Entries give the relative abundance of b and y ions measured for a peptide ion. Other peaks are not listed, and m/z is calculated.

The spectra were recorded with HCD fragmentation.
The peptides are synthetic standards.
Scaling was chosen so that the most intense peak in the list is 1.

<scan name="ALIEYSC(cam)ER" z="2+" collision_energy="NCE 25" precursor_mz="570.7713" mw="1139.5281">
<moz>175.119 185.128 276.116 298.213 304.162 357.647 422.169 427.255 464.192 478.711 535.253 551.224 590.318 677.350 714.288 837.381 843.330 956.414 966.424 1069.498</moz>
<y>0.035 0.554 0.005 0.237 0.021 0.022 0.013 0.118 0.078 0.408 0.045 0.365 0.028 0.006 0.904 0.002 1.000 0.526 0.002 0.005</y>
<assignment>"y1" "b2" "y4^2+" "b3" "y2" "y5^2+" "y6^2+" "b4" "y3" "y7^2+" "y8^2+" "y4" "b5" "b6" "y5" "b7" "y6" "y7" "b8" "y8"</assignment>
</scan>

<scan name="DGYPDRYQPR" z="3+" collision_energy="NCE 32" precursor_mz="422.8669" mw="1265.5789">
<moz>136.589 173.056 175.119 272.172 336.119 360.201 400.230 417.714 466.241 547.773 563.294 576.283 719.395 834.422</moz>
<y>0.001 0.021 0.035 0.042 0.004 0.191 0.012 0.084 1.000 0.072 0.041 0.052 0.002 0.001</y>
<assignment>"y2^2+" "b2" "y1" "y2" "b3" "y5^2+" "y3" "y6^2+" "y7^2+" "y8^2+" "y4" "y9^2+" "y5" "y6"</assignment>
</scan>

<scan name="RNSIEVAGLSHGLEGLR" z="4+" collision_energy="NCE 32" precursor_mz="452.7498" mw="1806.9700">
<moz>175.119 271.151 288.203 294.179 300.659 345.224 358.183 391.219 434.735 471.267 474.267 491.277 519.788 555.307 587.351 600.310 604.841 644.373 669.362 699.378 781.432 868.464 1038.569 1109.606</moz>
<y>0.154 0.102 0.024 0.027 0.025 0.126 0.381 0.372 0.283 0.333 0.085 0.089 0.644 0.591 0.085 1.000 0.137 0.584 0.058 0.226 0.209 0.225 0.045 0.034</y>
<assignment>"y1" "b2" "y2" "y5^2+" "b5^2+" "y3" "b3" "y7^2+" "y8^2+" "b4" "y4" "y9^2+" "y10^2+" "y11^2+" "y5" "b5" "y12^2+" "y6" "y13^2+" "b6" "y7" "y8" "y10" "y11"</assignment>
</scan>

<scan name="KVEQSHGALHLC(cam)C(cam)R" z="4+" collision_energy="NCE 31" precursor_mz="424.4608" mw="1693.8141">
<moz>175.119 228.171 304.636 335.150 373.165 375.180 383.696 404.190 419.214 429.707 446.877 465.226 475.756 489.891 493.737 495.180 522.914 544.286 562.266 605.782 608.264 669.811 734.333 745.323 858.407 986.466</moz>
<y>0.317 0.041 0.158 0.189 0.360 0.285 0.070 0.142 0.205 0.120 0.103 0.081 0.158 0.333 0.813 1.000 0.811 0.074 0.427 0.413 0.867 0.144 0.185 0.239 0.080 0.152</y>
<assignment>"y1" "b2" "y4^2+" "y2" "y5^2+" "y9^3+" "b7^2+" "y10^3+" "b8^2+" "y6^2+" "y11^3+" "y7^2+" "b9^2+" "y12^3+" "y8^2+" "y3" "y13^3+" "b10^2+" "y9^2+" "y10^2+" "y4" "y11^2+" "y12^2+" "y5" "y6" "y8"</assignment>
</scan>

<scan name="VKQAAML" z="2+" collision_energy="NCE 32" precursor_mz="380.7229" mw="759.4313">
<moz>132.102 214.137 228.171 249.655 263.142 334.180 356.229 498.303 629.344 661.370</moz>
<y>1.000 0.022 0.131 0.022 0.241 0.006 0.081 0.364 0.089 0.106</y>
<assignment>"y1" "b4^2+" "b2" "b5^2+" "y2" "y3" "b3" "b5" "b6" "y6"</assignment>
</scan>

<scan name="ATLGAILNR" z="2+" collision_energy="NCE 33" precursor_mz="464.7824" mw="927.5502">
<moz>173.092 175.119 258.169 286.176 289.162 293.687 343.198 378.740 402.246 414.235 429.264 515.330 527.319 586.367 643.389 756.473 857.520</moz>
<y>0.125 0.056 0.006 0.002 0.043 0.005 0.031 0.023 0.196 0.014 0.003 0.231 0.002 0.198 1.000 0.349 0.012</y>
<assignment>"b2" "y1" "y4^2+" "b3" "y2" "y5^2+" "b4" "y7^2+" "y3" "b5" "y8^2+" "y4" "b6" "y5" "y6" "y7" "y8"</assignment>
</scan>

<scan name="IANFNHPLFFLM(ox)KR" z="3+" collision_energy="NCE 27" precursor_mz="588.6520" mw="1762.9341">
<moz>175.119 185.128 299.171 303.214 355.705 429.239 446.240 450.249 534.307 563.333 602.837 659.858 697.342 710.402 731.371 733.392 790.414 795.419 825.932 857.470 907.478 1067.607 1204.666</moz>
<y>0.099 0.458 0.100 0.023 0.026 0.017 0.019 0.045 0.139 0.071 0.124 0.165 0.056 0.084 0.017 0.215 1.000 0.047 0.877 0.071 0.017 0.255 0.018</y>
<assignment>"y1" "b2" "b3" "y2" "y5^2+" "y6^2+" "b4" "y3" "y8^2+" "y4" "y9^2+" "y10^2+" "b6" "y5" "b12^2+" "y11^2+" "y12^2+" "b13^2+" "y13^2+" "y6" "b8" "y8" "y9"</assignment>
</scan>

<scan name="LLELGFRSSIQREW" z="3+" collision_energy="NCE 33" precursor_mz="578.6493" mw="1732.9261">
<moz>205.097 227.175 334.140 356.218 366.195 469.302 490.241 531.278 604.812 618.299 633.323 689.865 731.383 754.386 810.928 818.416 905.448 1003.557</moz>
<y>0.016 0.174 0.004 0.053 0.001 0.003 0.010 0.014 0.026 0.022 0.267 0.372 0.010 1.000 0.286 0.009 0.019 0.003</y>
<assignment>"y1" "b2" "y2" "b3" "y5^2+" "b4" "y3" "y8^2+" "y9^2+" "y4" "y10^2+" "y11^2+" "y5" "y12^2+" "y13^2+" "y6" "y7" "b9"</assignment>
</scan>

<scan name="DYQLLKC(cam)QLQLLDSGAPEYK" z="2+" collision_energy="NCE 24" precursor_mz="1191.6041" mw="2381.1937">
<moz>147.113 279.098 310.176 407.156 439.219 520.240 536.271 607.309 633.324 645.829 664.330 751.362 758.913 761.419 866.389 875.446 921.450 923.972 931.988 979.473 988.530 1049.508 1052.559 1092.557 1118.551 1134.091 1162.593 1220.616 1290.651 1333.700 1403.735 1461.758 1516.819 1621.789 1631.846 1718.878 1749.884 1846.937</moz>
<y>0.021 0.038 0.270 0.368 0.017 0.498 1.000 0.073 0.299 0.017 0.148 0.623 0.022 0.026 0.288 0.140 0.088 0.023 0.105 0.208 0.098 0.081 0.072 0.198 0.023 0.211 0.139 0.171 0.089 0.112 0.112 0.062 0.101 0.263 0.173 0.027 0.132 0.130</y>
<assignment>"y1" "b2" "y2" "b3" "y3" "b4" "y4" "y5" "b5" "b10^2+" "y6" "y7" "b12^2+" "b6" "y8" "y15^2+" "b7" "b16^2+" "y16^2+" "y9" "y17^2+" "b8" "y18^2+" "y10" "b19^2+" "y19^2+" "b9" "y11" "b10" "y12" "b11" "y13" "b12" "y14" "b13" "b14" "y15" "b16"</assignment>
</scan>

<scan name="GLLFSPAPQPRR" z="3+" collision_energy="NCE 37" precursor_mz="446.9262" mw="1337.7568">
<moz>171.113 175.119 214.640 278.669 284.197 327.196 331.220 362.714 411.241 428.273 454.757 528.291 556.331 584.833 653.384 724.421 821.474 908.506</moz>
<y>0.273 0.317 0.014 0.008 0.108 0.632 0.005 0.193 1.000 0.146 0.976 0.582 0.031 0.235 0.290 0.084 0.140 0.039</y>
<assignment>"b2" "y1" "y3^2+" "y4^2+" "b3" "y5^2+" "y2" "y6^2+" "y7^2+" "y3" "y8^2+" "y9^2+" "y4" "y10^2+" "y5" "y6" "y7" "y8"</assignment>
</scan>